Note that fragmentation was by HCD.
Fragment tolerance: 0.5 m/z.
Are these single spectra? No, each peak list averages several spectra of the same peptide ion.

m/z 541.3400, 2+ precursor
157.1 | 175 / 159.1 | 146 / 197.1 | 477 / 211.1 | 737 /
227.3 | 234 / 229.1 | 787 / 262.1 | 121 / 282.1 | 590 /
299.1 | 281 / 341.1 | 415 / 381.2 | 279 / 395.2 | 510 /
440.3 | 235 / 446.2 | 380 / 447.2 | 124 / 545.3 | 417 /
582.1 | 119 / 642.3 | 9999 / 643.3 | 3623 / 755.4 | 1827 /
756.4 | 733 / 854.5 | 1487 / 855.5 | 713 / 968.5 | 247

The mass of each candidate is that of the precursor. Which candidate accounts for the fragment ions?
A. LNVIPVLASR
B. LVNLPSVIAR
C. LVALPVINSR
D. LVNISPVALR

LNVIPVLASR, candidate A. A count of matched b and y ions gives 8 for A, 5 for B, 2 for C and 4 for D.

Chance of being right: 99%
Peak identities: 157.1 -> y1-H2O, 211.1 -> b2-NH3, 262.1 -> y2, 299.1 -> a3, 440.3 -> b4, 446.2 -> y4, 447.2 -> y4 iso1, 545.3 -> y5, 642.3 -> y6, 643.3 -> y6 iso1, 755.4 -> y7, 756.4 -> y7 iso1, 854.5 -> y8, 855.5 -> y8 iso1, 968.5 -> y9